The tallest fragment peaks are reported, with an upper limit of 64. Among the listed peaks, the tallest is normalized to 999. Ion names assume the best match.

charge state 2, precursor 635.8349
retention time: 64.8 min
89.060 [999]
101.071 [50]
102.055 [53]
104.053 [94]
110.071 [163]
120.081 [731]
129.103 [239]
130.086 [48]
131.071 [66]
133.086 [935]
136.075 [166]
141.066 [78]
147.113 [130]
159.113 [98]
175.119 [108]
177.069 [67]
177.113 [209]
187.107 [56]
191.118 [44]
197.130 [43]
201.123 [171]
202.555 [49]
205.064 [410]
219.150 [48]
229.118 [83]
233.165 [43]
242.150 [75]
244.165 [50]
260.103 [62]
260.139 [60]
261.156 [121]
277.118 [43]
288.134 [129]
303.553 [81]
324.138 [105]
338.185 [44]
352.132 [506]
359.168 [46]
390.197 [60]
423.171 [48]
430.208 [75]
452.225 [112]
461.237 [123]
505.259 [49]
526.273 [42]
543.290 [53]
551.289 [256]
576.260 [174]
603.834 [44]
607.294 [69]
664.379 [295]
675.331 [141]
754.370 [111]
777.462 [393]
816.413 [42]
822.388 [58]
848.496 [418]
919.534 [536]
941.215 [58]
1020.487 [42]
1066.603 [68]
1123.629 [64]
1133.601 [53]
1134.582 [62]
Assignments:
y1 +R: 175.12
y2 +Y: 338.19
y3 +N: 452.23
y4 +V: 551.29
y5 +L: 664.38
y6 +L: 777.46
y7 +A: 848.50
y8 +A: 919.53
y9 +F: 1066.60
y10 +G: 1123.63
b2 +M[+15.9949]G: 205.06
b3 +F: 352.13
b4 +A: 423.17
b6 +AL: 607.29
b2-CH4SO: 141.07
b3-CH4SO: 288.13
b5-CH4SO: 430.21
b6-CH4SO: 543.29
a2: 177.07
a3: 324.14
prec-CH4SO^2: 603.83
imm(M): 104.05
imm(F): 120.08
imm(Y): 136.08
Ranking:
1) M[+15.9949]GFAALLVNYR	99%
Mods: oxidation on M1; Theoretical neutral mass: 1269.6540 Da; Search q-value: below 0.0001; Source protein: Acylamino-acid-releasing enzyme (APEH, P80227); Neutral mass: 1269.655 Da; Order not shown by the fragments: none
Probable co-eluting peptide: MPHQLFIGGTFVDAEGGK [z=3] - y1 147.11, y3 261.16, y4 390.20, y5 461.24, y6 576.26, y7 675.33, b6 754.37

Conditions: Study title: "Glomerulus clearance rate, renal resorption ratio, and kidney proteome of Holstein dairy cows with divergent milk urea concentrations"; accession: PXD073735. Biological source: Bos taurus. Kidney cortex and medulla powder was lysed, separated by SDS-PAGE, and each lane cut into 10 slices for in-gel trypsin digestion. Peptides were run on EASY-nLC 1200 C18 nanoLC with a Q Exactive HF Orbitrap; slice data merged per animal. The sample was digested using trypsin. The instrument in this experiment was Q Exactive HF.